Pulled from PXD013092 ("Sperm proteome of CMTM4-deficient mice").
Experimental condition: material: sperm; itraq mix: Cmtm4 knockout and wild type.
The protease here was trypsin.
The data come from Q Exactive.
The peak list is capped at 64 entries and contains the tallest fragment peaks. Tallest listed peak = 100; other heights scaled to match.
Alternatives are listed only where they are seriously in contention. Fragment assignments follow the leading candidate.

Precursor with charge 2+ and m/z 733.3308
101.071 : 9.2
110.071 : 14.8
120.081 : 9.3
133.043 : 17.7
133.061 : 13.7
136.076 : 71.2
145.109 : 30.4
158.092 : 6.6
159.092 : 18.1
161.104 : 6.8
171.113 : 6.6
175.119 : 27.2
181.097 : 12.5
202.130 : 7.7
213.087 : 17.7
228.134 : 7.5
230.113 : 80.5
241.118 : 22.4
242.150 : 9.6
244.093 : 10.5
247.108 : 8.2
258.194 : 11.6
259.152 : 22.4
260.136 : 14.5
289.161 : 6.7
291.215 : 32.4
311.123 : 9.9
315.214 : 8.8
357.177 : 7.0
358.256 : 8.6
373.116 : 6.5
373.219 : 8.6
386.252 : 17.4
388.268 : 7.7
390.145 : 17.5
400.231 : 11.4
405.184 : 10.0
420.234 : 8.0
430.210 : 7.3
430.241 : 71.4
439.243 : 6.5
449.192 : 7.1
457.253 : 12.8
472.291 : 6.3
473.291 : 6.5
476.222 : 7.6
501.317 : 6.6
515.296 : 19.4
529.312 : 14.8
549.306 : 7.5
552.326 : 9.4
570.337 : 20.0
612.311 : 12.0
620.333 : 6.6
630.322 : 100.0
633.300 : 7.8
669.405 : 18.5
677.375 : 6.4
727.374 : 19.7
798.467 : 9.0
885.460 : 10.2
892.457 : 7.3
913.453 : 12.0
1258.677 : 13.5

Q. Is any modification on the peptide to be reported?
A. Yes: an iTRAQ 4-plex tag on the N-terminus and carbamidomethylation on C9.

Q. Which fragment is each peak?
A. 133.043: C(cam) immonium, 133.061: y1, 136.076: Y immonium, 145.109: cleaved tag, 159.092: W immonium, 213.087: y2-NH3, 230.113: y2, 258.194: b1, 315.214: b2, 358.256: a3, 373.116: y3-NH3, 386.252: b3, 390.145: y3, 515.296: b4, 612.311: b5-H2O, 630.322: b5, 727.374: b6, 885.460: a7, 913.453: b7

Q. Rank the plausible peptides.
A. [iTRAQ4plex]-LGAEDPWYC[Carbamidomethyl]PN, high, 99%

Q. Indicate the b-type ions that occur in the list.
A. b1, b2, b3, b4, b5, b6 and b7.

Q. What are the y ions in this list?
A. y1, y2 and y3.